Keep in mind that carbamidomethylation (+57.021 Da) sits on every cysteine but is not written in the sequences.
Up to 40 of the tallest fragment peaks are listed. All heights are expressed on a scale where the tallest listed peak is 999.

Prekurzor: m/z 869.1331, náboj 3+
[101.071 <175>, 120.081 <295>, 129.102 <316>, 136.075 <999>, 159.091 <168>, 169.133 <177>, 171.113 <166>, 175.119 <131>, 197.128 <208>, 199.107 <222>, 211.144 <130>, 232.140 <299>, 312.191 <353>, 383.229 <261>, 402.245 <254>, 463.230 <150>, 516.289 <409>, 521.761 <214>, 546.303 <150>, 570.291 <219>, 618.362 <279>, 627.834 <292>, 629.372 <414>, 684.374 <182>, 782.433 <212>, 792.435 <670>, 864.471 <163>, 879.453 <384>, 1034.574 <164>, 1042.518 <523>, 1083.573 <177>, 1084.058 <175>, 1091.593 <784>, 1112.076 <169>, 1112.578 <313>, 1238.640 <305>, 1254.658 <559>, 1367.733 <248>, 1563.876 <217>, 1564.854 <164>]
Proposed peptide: TPLAGPNIDYPVLYGKYLN(deam)GLGRL - 0.85
PTMs: deamidation on N19
Elemental formula: C122H189N29O34
Calculated monoisotopic mass: 2604.3952 Da
Intensity explained: 39%
Bond coverage: 8 of 23
From protein: E3 SUMO-protein ligase PIAS4 (PIAS4, Q8N2W9)
Residues: 99-122
Residues whose order the peaks leave open: T1-P2, P6-D9, P11-V12, Y14-L24
Peaks accounted for:
627.834 → y11++
1563.876 → y14 +PVL
782.433 → y14++
1083.573 → y19++
1112.076 → y20++ +G
199.107 → b2 +TP
312.191 → b3 +L
383.229 → b4 +A
879.453 → b9
1042.518 → b10 +Y
1238.640 → b12 +PV
171.113 → a2
136.075 → immonium Y
1112.578 → y20++ isotope

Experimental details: Origin (species): Homo sapiens. Sample conditions: extract: K-GG peptide immunoprecipitation; dose: 10 mg protein input. How were the ions fragmented? By HCD.